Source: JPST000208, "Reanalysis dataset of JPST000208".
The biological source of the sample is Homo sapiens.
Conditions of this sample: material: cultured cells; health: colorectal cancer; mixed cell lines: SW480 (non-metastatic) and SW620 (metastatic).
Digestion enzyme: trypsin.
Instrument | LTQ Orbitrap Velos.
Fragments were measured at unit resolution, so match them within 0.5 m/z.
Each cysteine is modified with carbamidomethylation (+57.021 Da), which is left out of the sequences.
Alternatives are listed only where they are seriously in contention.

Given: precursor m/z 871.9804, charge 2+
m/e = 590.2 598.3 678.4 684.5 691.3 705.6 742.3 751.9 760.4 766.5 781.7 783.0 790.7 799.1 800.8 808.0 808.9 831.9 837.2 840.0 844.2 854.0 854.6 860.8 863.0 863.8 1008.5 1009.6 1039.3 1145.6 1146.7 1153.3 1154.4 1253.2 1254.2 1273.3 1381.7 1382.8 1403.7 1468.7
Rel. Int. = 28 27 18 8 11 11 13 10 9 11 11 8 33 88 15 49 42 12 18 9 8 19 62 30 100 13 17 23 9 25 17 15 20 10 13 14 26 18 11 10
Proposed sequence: KIVEKHFRDVESQK, confident, 99%
Elemental formula: C77H127N23O23
Mass error: -0.7 ppm
Cleavages seen: 7 of 13
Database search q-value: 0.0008
From protein: Protein LSM12 (LSM12, Q3MHD2)
Protein positions: 164-177
Organism: Homo sapiens
What each peak is: 590.2 = y5+, 1008.5 = y8+, 1145.6 = y9+, 1273.3 = y10+, 808.0 = y13++, 598.3 = b5+, 1381.7 = b11+, 1468.7 = b12+, 844.2 = y7-NH3+, 799.1 = b13++ or y13-H2O++, 863.0 = parent-H2O++, 1146.7 = y9+ iso1, 1382.8 = b11+ iso1